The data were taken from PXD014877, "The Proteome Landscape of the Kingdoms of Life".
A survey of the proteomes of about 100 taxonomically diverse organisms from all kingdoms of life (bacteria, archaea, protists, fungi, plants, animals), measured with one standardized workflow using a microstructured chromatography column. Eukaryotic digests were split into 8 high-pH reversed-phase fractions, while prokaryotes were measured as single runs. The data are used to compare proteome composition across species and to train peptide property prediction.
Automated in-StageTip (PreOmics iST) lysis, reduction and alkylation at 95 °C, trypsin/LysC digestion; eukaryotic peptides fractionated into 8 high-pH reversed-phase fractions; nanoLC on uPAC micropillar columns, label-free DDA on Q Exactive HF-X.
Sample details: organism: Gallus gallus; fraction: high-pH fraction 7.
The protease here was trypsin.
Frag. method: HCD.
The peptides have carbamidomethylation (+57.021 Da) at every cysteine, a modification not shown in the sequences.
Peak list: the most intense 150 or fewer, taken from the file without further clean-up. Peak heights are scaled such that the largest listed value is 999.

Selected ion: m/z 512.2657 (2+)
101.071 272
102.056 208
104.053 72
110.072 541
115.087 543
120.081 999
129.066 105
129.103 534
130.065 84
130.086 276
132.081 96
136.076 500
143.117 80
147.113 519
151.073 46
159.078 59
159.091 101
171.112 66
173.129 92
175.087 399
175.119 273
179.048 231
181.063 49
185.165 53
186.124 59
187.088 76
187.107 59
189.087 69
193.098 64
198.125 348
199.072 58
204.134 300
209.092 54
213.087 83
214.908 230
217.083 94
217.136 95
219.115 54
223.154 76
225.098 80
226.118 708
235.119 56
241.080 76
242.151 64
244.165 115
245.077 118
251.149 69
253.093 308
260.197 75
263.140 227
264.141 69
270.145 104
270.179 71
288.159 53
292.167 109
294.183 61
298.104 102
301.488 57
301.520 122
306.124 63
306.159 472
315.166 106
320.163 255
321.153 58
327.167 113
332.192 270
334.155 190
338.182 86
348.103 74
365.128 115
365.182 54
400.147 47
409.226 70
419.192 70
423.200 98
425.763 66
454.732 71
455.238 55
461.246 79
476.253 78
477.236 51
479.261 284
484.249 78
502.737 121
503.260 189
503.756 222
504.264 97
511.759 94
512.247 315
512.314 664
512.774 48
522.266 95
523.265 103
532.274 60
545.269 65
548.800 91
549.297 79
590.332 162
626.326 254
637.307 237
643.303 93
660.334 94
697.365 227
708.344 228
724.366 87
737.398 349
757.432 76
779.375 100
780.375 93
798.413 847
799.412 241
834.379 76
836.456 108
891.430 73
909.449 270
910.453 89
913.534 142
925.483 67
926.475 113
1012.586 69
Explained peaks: y1 +K 147.11; y2 +G 204.13; y3 +Q 332.19; y4 +F 479.26; y5 +F 626.33; y6 +A 697.37; y7 +T 798.41; y8 +Q 926.48; b2 +PQ 226.12; b3 +T 327.17; b5 +AF 545.27; y1-H2O 129.10; y1-NH3 130.09; y2-H2O 186.12; y2-NH3 187.11; y3-NH3 315.17; y8-NH3 909.45; y8-H2O++ 454.73; b2-NH3 209.09; a2 198.13; prec-H2O++ 503.26; prec-NH3++ 503.76; int TAF 320.16; int FFQ 423.20; immonium Q 101.07; immonium F 120.08; y8-H2O++ 13C 455.24; y7 13C 799.41; y8-NH3 13C 910.45
Putative peptide: PQTAFFQGK 99%
Modified residues: none
Formula: C48H70N12O13
Monoisotopic mass: 1022.5185 Da
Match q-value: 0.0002
Precursor neutral mass: 1022.517 Da
Residues whose order the peaks leave open: none